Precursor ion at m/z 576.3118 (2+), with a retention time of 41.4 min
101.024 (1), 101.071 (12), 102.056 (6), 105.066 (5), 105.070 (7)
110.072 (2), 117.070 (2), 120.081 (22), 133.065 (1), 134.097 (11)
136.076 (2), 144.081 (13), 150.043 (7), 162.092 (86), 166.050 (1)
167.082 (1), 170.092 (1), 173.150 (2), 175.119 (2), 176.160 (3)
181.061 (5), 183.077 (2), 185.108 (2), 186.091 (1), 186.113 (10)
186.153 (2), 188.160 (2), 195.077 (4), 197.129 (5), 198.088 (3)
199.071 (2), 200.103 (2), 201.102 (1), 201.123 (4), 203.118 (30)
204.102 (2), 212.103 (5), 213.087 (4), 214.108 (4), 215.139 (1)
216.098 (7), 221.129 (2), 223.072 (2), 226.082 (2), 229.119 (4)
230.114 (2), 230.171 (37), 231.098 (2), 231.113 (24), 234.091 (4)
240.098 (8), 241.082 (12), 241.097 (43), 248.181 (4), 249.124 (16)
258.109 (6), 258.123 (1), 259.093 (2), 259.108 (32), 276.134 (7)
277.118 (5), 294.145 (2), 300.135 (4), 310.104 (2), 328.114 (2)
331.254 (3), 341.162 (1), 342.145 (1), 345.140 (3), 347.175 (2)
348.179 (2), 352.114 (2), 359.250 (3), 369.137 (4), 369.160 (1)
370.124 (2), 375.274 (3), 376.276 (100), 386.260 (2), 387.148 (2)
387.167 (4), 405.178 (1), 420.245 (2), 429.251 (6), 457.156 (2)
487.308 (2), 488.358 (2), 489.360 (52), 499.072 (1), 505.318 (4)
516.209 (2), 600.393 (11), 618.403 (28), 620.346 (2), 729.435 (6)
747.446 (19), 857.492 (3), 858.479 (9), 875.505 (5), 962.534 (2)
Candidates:
1. [Acetyl]-QSFELEK[TMT6plex]: 0.70
Neutral mass: 1150.609 Da
Identified fragments: 376.276 is y1, 505.318 is y2, 618.403 is y3, 747.446 is y4, 258.109 is b2, 405.178 is b3, 359.250 is y1-17, 487.308 is y2-18, 600.393 is y3-18, 729.435 is y4-18, 240.098 is b2-18, 241.082 is b2-17, 387.167 is b3-18, 516.209 is b4-18, 230.114 is a2, 101.071 is immonium Q, 102.056 is immonium E, 120.081 is immonium F, 230.171 is intact tag

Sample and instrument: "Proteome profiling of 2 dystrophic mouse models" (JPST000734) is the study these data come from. Species of origin: Mus musculus. Sample conditions: strain: C57BL/6 background; material: tibialis anterior muscle; health: mixed: healthy and Duchenne muscular dystrophy models; multiplexed genotypes: wild type, mdx, mdx52 (3 mice each); fraction: IEF fraction 14. The digestion used trypsin. Mass spectrometer: Q Exactive. Fragmentation method: HCD.